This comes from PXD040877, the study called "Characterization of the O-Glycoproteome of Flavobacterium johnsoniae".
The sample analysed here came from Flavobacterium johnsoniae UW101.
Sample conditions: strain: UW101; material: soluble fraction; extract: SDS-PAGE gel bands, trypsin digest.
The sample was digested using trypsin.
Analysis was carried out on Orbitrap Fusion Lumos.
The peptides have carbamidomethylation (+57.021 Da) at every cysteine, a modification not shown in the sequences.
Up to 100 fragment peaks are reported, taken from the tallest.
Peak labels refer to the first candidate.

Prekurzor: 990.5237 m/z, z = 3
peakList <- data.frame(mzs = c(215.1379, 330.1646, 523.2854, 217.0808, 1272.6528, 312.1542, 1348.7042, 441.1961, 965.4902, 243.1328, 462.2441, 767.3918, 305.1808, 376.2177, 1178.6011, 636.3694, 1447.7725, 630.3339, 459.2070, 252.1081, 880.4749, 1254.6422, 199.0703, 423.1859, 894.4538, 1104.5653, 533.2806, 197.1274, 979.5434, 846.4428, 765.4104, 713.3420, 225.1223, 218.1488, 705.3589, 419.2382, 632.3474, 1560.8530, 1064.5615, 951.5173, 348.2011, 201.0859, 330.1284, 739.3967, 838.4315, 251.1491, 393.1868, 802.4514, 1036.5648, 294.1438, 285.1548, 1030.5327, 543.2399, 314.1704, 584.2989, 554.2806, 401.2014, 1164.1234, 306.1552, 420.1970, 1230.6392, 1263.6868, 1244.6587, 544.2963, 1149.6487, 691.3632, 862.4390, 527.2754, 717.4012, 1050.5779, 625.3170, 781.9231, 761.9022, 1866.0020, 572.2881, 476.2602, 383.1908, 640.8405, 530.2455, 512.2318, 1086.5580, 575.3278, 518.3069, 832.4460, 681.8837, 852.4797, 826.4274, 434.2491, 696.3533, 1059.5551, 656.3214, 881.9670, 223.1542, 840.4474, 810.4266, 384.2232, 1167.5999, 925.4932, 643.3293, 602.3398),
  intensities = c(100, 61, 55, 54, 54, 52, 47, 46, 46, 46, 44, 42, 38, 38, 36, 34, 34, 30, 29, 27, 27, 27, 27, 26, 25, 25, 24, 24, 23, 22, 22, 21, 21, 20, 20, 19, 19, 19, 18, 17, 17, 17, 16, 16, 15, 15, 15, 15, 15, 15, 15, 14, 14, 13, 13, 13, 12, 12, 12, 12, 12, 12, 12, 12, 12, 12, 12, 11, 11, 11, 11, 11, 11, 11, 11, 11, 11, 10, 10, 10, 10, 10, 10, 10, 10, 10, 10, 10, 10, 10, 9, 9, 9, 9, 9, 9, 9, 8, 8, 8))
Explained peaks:
ion	m/z
y2	218.15
y3	305.18
y4	376.22
y5	523.29
y6	636.37
y7	765.41
y8	894.45
y9	965.49
y10	1064.56
y11	1178.60
y13	1348.70
y14	1447.77
y15	1560.85
y18	1866.00
y22(2+)	1164.12
b2	243.13
b3	330.16
b4	459.21
b5	572.29
b6	643.33
b10	1104.57
b12	1272.65
b13(2+)	705.36
b14(2+)	761.90
b22(2+)	1167.60
b2-18	225.12
b3-18	312.15
b4-18	441.20
b5-18	554.28
b6-18	625.32
b10-18	1086.56
b12-18	1254.64
b13-18(2+)	696.35
a2	215.14
a5	544.30
a12	1244.66
internal-SE-18	199.07
internal-AE	201.09
internal-SE	217.08
internal-LH-28	223.15
internal-LH	251.15
internal-HN	252.11
internal-GIN	285.15
internal-PAH	306.16
internal-ELA	314.17
internal-AEE	330.13
internal-PLH	348.20
internal-VGIN	384.22
internal-SELA	401.20
internal-APLH	419.24
internal-HNPA	420.20
internal-PLHN	462.24
internal-PAHLV	518.31
internal-PAHLVG	575.33
internal-PLHNPA	630.33
Shortlist:
- ELSELAPLHNPAHLVGINVAEEIFASAK: 99%
Modified residues: none
Chemical formula: C134H213N35O41
Error: -5.6 ppm
Cleavages seen: 20 of 27
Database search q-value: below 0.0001
Protein match: Acetate kinase (ackA, A5FE24)
Observed mass: 2968.549 Da